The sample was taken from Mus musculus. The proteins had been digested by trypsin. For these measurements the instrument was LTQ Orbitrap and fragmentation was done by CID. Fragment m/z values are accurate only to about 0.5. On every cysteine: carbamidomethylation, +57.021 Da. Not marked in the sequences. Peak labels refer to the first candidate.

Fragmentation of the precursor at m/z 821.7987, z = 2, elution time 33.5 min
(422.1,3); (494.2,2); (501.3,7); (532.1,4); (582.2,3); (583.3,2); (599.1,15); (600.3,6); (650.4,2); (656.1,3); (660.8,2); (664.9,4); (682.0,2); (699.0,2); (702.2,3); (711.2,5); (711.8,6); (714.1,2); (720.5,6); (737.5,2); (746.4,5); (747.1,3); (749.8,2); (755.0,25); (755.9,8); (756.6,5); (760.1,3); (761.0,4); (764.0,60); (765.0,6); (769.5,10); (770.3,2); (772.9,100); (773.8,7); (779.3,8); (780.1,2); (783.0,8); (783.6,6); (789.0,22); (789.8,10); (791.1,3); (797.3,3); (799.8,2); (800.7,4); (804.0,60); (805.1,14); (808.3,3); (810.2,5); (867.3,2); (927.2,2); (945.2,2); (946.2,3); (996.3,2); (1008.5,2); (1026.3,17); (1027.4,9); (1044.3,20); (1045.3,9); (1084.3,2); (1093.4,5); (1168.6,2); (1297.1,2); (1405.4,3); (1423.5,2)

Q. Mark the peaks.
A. y5 (599.1); y9 (1093.4); b7 (808.3); b9 (1044.3); b12 (1423.5); b13(2+) (769.5); y5-H3PO4 (501.3); y5-NH3 (582.2); y8-H2O (946.2); y12-H3PO4(2+) (664.9); b5-H2O (532.1); b9-H2O (1026.3); b12-H2O (1405.4); b13-H3PO4(2+) (720.5); precursor-H3PO4(2+) (772.9); b9-H2O isotope (1027.4); b9 isotope (1045.3)

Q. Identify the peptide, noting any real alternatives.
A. ESEGFEEHVPS[Phospho]DNS
Est. probability: 98%
Other contenders: none

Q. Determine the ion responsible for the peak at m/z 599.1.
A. m/z 599.1 corresponds to y5, i.e. the last 5 residues (PSDNS), charge 1+.

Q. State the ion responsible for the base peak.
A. Peak m/z 772.9 -> precursor-H3PO4(2+): the whole peptide after loss of phosphoric acid.

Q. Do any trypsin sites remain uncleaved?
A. Missed sites: 0.